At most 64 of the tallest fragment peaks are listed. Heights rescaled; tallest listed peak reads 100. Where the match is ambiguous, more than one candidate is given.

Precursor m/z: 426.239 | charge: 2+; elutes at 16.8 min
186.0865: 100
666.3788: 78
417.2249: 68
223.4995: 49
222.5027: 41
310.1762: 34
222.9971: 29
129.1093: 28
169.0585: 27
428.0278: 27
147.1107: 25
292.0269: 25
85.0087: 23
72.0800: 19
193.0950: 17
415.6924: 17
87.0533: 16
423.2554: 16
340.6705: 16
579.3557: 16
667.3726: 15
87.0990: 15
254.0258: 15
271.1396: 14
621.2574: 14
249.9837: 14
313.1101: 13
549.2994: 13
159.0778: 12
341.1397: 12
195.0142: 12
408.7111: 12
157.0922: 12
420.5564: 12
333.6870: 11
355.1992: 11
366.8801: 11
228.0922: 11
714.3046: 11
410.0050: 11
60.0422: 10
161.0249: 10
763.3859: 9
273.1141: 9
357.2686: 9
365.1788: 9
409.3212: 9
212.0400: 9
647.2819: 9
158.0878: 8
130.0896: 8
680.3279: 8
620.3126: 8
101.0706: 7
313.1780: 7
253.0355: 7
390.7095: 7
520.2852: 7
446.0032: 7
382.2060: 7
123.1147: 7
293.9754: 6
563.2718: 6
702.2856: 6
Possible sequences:
* ANSGVLYK, 90%
Modifications: none | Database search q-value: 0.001 | Residues whose order the peaks leave open: G4-V5
Matched peaks: 72.08 Imm-V, 87.05 Imm-N, 147.11 y(1), 169.06 b(2)-NH3, 186.09 b(2), 273.11 b(3), 310.18 y(2), 313.11 b(4)-NH3, 333.69 y(6)++, 382.21 y(7)-NH3++, 390.71 y(7)++, 417.22 precursor-H2O++, 423.26 y(3), 579.36 y(5), 666.38 y(6), 763.39 y(7)-NH3

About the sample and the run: The sample was taken from Morus alba. The sample: material: suspension culture cells; extract: total protein, phenol extraction, tryptic digest. The proteins underwent trypsin digestion. Instrument and fragmentation method: 6550 iFunnel Q-TOF LC/MS, CID.